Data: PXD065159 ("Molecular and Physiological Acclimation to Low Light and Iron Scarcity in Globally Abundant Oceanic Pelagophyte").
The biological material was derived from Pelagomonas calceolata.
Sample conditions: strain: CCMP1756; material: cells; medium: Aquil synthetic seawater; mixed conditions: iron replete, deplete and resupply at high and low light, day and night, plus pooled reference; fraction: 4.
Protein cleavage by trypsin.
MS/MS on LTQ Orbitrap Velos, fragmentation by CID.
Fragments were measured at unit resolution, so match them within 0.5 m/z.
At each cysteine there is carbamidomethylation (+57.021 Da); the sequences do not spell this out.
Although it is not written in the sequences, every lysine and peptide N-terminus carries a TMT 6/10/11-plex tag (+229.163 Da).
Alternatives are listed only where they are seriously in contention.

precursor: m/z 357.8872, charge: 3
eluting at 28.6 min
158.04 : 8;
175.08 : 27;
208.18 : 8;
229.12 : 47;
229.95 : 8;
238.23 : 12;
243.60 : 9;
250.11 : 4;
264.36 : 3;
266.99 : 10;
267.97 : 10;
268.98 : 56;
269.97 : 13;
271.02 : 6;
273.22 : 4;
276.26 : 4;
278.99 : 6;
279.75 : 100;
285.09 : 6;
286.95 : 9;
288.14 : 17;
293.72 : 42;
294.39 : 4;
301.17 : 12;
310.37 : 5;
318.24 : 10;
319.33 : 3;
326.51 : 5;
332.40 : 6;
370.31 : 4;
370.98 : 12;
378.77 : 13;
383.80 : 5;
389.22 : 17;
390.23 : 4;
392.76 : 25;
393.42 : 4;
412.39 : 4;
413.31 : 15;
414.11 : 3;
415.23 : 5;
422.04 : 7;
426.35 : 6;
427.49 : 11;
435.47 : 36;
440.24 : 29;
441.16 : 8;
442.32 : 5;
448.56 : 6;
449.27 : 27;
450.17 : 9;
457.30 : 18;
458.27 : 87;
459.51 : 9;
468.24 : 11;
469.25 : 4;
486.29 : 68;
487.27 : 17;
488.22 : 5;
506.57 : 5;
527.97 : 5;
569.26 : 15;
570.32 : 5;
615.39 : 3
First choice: AREPTLR 0.99
Modified residues: only the fixed ones | Formula: C43[13C]4H83N14[15N]O13 | Bonds covered: 6 of 6 | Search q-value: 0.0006 | Taxon: Pelagomonas calceolata | Precursor neutral mass: 1070.640 Da | Stretches of unproven order: none
Ions assigned:
158.04 : 8 [y1-NH3+];
175.08 : 27 [y1+];
208.18 : 8 [unknown];
229.12 : 47 [b2++];
229.95 : 8 [unknown];
238.23 : 12 [unknown];
243.60 : 9 [y4++];
250.11 : 4 [unknown];
264.36 : 3 [unknown];
266.99 : 10 [unknown];
267.97 : 10 [unknown];
268.98 : 56 [unknown];
269.97 : 13 [unknown];
271.02 : 6 [unknown];
273.22 : 4 [a1+];
276.26 : 4 [unknown];
278.99 : 6 [unknown];
279.75 : 100 [unknown];
285.09 : 6 [unknown];
286.95 : 9 [unknown];
288.14 : 17 [y2+];
293.72 : 42 [b3++];
294.39 : 4 [unknown];
301.17 : 12 [b1+];
310.37 : 5 [unknown];
318.24 : 10 [unknown];
319.33 : 3 [unknown];
326.51 : 5 [unknown];
332.40 : 6 [unknown];
370.31 : 4 [unknown];
370.98 : 12 [unknown];
378.77 : 13 [unknown];
383.80 : 5 [unknown];
389.22 : 17 [y3+];
390.23 : 4 [y3+ M+1];
392.76 : 25 [b5++];
393.42 : 4 [unknown];
412.39 : 4 [unknown];
413.31 : 15 [unknown];
414.11 : 3 [unknown];
415.23 : 5 [unknown];
422.04 : 7 [unknown];
426.35 : 6 [unknown];
427.49 : 11 [unknown];
435.47 : 36 [unknown];
440.24 : 29 [b2-NH3+ or b6-H2O++];
441.16 : 8 [unknown];
442.32 : 5 [unknown];
448.56 : 6 [unknown];
449.27 : 27 [b6++];
450.17 : 9 [unknown];
457.30 : 18 [b2+];
458.27 : 87 [unknown];
459.51 : 9 [unknown];
468.24 : 11 [unknown];
469.25 : 4 [unknown];
486.29 : 68 [y4+];
487.27 : 17 [y4+ M+1];
488.22 : 5 [unknown];
506.57 : 5 [unknown];
527.97 : 5 [unknown];
569.26 : 15 [b3-NH3+];
570.32 : 5 [b3-NH3+ M+1];
615.39 : 3 [y5+]